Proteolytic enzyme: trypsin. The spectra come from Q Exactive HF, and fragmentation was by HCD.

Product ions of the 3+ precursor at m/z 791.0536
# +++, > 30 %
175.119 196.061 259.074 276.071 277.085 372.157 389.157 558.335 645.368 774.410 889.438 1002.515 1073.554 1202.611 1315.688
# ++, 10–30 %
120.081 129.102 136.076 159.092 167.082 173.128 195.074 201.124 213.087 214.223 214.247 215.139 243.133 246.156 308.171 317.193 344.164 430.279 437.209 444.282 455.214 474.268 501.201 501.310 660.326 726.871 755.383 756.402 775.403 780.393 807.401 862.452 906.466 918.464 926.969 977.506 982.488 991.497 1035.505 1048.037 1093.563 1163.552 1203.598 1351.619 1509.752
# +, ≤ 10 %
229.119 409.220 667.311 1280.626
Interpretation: EM[+15.9949]LEETLGHLEALDESGALAAR
Probability: 99%
Calculated monoisotopic mass: 2370.1373 Da
Backbone bonds with an ion: 19 of 21
Fragment annotation: 175.119 (y1 +R); 246.156 (y2 +A); 317.193 (y3 +A); 430.279 (y4 +L); 501.310 (y5 +A); 558.335 (y6 +G); 645.368 (y7 +S); 774.410 (y8 +E); 889.438 (y9 +D); 1002.515 (y10 +L); 1073.554 (y11 +A); 1202.611 (y12 +E); 1315.688 (y13 +L); 726.871 (y14++ +H); 1509.752 (y15 +G); 755.383 (y15++); 862.452 (y17++ +TL); 926.969 (y18++ +E); 991.497 (y19++ +E); 1048.037 (y20++ +L); 277.085 (b2 +EM[+15.9949]); 756.402 (y8-H2O); 918.464 (y18-NH3++); 982.488 (y19-H2O++); 213.087 (b2-CH4SO); 259.074 (b2-H2O); 372.157 (b3-H2O); 455.214 (b4-CH4SO); 501.201 (b4-H2O); 1351.619 (b12-H2O); 201.124 (LD-CO internal); 215.139 (TL internal); 229.119 (LD internal); 243.133 (LE internal); 308.171 (LGH internal); 409.220 (TLGH internal)